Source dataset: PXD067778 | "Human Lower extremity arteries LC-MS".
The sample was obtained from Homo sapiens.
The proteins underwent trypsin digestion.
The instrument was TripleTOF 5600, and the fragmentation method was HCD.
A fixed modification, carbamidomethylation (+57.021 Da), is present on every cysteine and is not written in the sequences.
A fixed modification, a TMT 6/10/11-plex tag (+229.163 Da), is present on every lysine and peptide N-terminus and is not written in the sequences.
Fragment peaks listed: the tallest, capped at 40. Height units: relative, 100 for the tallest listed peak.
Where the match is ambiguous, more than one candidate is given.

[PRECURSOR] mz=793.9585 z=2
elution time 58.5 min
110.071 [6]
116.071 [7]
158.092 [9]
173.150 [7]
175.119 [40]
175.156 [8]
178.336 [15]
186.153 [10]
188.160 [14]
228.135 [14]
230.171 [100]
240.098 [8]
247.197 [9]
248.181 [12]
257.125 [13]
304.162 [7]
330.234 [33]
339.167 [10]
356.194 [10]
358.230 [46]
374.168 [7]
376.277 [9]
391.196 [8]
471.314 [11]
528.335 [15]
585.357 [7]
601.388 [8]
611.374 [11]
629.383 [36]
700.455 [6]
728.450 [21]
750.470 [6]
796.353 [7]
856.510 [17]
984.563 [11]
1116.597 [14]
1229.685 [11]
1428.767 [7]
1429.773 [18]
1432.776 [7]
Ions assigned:
y1 +R: 175.119
y2 +E: 304.162
y3 +S: 391.196
y10: 1116.597
y11 +L: 1229.685
b1 +Q: 358.230
b2 +L: 471.314
b3 +G: 528.335
b4 +T: 629.383
b5 +V: 728.450
b6 +Q: 856.510
b7 +Q: 984.563
y1-NH3: 158.092
y3-NH3: 374.168
b4-H2O: 611.374
a1: 330.234
a4: 601.388
a5: 700.455
VQ internal: 228.135
QQ internal: 257.125
VQQ internal: 356.194
cleaved tag: 230.171
Assignment: QLGTVQQVISER
Confidence: confident, 99%
Also possible: n/a
Modifications: only the fixed ones; Chemical formula: C65[13C]4H120N19[15N]O22; Monoisotopic mass: 1585.8991 Da; Precursor mass error: +2.1 ppm; Share of listed intensity explained: 73%; Backbone bonds with an ion: 10 of 11; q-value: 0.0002; Observed mass: 1585.902 Da